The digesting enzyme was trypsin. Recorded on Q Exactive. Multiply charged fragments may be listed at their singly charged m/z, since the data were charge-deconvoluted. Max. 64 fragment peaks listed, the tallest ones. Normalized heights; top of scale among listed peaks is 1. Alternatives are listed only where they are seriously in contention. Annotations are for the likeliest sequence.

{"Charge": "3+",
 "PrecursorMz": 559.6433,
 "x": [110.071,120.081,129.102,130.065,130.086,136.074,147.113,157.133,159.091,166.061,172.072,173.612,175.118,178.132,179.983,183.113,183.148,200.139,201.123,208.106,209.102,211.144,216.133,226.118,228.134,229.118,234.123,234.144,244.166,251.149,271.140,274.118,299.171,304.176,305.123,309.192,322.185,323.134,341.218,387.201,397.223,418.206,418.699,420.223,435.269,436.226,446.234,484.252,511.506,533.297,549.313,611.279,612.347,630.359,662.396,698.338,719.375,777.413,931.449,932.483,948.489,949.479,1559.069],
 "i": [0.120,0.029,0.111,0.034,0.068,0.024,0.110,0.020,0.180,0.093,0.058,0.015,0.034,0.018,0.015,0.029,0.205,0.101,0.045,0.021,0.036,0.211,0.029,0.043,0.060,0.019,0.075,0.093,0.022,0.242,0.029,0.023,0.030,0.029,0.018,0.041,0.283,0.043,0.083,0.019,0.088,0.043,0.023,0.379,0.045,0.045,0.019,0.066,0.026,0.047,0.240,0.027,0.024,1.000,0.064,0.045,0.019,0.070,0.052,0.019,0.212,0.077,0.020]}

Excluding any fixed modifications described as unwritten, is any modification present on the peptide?
The answer is no.

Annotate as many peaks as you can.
{"y1 +K": 147.113, "y2 +S": 234.144, "y3 +W": 420.223, "y5 +PI": 630.359, "b2 +IH": 251.149, "b3 +A": 322.185, "b4 +L": 435.269, "b5 +N": 549.313, "b6 +I": 662.396, "b8++ +DN": 446.234, "b9 +G": 948.489, "y1-H2O": 129.102, "y1-NH3": 130.086, "y2-H2O": 216.133, "y5-H2O": 612.347, "b3-H2O": 304.176, "int(NG)": 172.072, "int(PI-CO)": 183.148, "int(LN-CO)": 200.139, "int(ID-CO)": 201.123, "int(HA)": 209.102, "int(PI)": 211.144, "int(LN)": 228.134, "int(ID)": 229.118, "int(NGV)": 271.140, "int(WS)": 274.118, "int(ALN)": 299.171, "int(LNI)": 341.218, "int(IWS)": 387.201, "int(PIW)": 397.223, "int(HALN)": 436.226, "int(PIWS)": 484.252, "Imm-H": 110.071, "Imm-W": 159.091}

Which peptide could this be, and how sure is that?
IHALNIDNGVPIWSK
Posterior probability: 0.99
Other contenders: -

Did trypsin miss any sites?
Count: 0.

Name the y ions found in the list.
y1, y2, y3 and y5.

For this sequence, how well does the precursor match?
A theoretical m/z of 559.6421 puts the error at +2.1 ppm.